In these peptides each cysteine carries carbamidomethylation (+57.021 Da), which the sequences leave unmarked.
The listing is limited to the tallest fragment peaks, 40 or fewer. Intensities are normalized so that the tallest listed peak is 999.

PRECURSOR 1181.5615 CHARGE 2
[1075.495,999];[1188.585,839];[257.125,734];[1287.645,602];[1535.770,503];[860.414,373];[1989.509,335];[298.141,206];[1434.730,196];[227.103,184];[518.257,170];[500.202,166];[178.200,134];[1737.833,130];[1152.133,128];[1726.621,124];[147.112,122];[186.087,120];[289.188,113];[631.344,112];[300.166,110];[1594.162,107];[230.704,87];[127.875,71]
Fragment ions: [(147.11, "y1"), (186.09, "int. AN"), (227.10, "int. PE"), (257.13, "b3"), (289.19, "y3"), (298.14, "int. APE"), (500.20, "int. PEASD"), (518.26, "y5"), (631.34, "y6"), (860.41, "y8"), (1075.50, "y10"), (1188.59, "y11"), (1287.65, "b13"), (1434.73, "y13"), (1535.77, "y14"), (1737.83, "y16")]
Hits:
#1 AANAPEASDTFVLSQNDINDAAK, probability 0.98
Theoretical neutral mass: 2361.1084 Da
Mass error: -0.0 ppm
Explained intensity: 84%
Cleavages seen: 11 of 22
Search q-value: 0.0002

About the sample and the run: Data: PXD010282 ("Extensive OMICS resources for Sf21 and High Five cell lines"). The study's record names Spodoptera frugiperda and Trichoplusia ni. Sample conditions: strain: High Five; material: cells; extract: tryptic peptides, high pH reversed-phase prefractionated; method: MaxQuant Andromeda peak list, HCD FTMS. The peptides result from digestion with trypsin. Fragments with a clear isotope pattern were recalculated as singly charged ions.